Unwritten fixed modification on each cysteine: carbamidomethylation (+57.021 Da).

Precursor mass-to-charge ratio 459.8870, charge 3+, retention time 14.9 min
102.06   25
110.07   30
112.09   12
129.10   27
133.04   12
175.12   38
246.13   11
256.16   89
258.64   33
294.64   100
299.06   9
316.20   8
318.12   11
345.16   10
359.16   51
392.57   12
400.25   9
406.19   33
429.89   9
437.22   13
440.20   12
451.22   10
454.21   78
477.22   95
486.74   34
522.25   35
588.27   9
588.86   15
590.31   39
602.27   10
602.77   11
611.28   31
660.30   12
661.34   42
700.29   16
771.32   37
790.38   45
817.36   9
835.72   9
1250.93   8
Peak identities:
| m/z | ion |
|---|---|
| 175.12 | y(1)+ +R |
| 406.19 | y(3)+ +AC |
| 477.22 | y(4)+ +A |
| 590.31 | y(5)+ +I |
| 661.34 | y(6)+ +A |
| 790.38 | y(7)+ +E |
| 611.28 | y(10)++ +CRD |
| 588.27 | b(4)+ |
| 294.64 | b(4)++ |
| 359.16 | b(5)++ +E |
| 451.22 | b(7)++ +AI |
| 486.74 | b(8)++ +A |
| 522.25 | b(9)++ +A |
| 602.27 | b(10)++ +C |
| 318.12 | y(2)-NH3+ |
| 700.29 | b(5)-NH3+ |
| 771.32 | b(6)-NH3+ |
| 454.21 | precursor-NH3+++ |
| 256.16 | int AIA |
| 102.06 | E immonium |
| 112.09 | R-NH3 immonium |
| 133.04 | C(cam) immonium |
| 602.77 | b(10)++ isotope |
ID: RCRDEAIAACR
Est. probability: 99%
Alternatives: none
Intensity explained: 79%
Backbone bonds with an ion: 8 of 10
From protein: Methionine aminopeptidase 1D, mitochondrial (METAP1D, Q6UB28)
Protein's organism: Homo sapiens
Precursor neutral mass: 1376.639 Da
Order not fixed by the main ion series: C2-D4

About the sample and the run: The sample was taken from Homo sapiens. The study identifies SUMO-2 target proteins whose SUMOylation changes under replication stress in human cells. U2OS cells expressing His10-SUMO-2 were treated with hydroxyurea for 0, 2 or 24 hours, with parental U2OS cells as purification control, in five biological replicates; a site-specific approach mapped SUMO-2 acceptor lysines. The sample: strain: U2OS; extract: His10-SUMO-2 conjugate purification (denaturing). The proteins were cleaved with trypsin. The spectra were recorded with HCD fragmentation.